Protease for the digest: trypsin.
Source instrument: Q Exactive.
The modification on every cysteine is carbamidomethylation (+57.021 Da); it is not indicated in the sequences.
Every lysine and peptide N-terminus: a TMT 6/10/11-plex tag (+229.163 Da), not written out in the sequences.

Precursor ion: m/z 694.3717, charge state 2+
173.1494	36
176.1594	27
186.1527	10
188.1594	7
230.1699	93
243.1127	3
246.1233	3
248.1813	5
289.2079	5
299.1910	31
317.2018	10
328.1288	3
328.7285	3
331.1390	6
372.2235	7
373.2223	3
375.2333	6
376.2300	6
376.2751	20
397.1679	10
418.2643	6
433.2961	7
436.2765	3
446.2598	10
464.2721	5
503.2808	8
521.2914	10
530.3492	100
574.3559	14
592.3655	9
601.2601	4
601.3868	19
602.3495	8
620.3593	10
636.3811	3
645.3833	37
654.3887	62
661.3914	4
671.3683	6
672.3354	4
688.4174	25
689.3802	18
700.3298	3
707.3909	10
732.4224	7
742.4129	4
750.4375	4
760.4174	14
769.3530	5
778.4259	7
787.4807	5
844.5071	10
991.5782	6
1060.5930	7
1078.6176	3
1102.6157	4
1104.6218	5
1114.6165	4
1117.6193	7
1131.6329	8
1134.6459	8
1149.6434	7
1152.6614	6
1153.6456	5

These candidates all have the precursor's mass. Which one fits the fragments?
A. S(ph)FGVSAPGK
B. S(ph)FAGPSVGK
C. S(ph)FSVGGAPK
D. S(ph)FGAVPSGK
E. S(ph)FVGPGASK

Answer: A

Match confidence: 99%
What each peak is:
530.3492  y3
230.1699  intact tag
645.3833  p-H3PO4++
688.4174  y5
376.2751  y1
601.3868  y4
689.3802  b5-H3PO4
760.4174  b6-H3PO4
446.2598  b2-H3PO4
844.5071  y7
397.1679  b1
503.2808  b3-H3PO4
602.3495  b4-H3PO4
433.2961  y2
991.5782  y8
787.4807  y6
769.3530  b5-H2O
672.3354  a4
601.2601  b3
700.3298  b4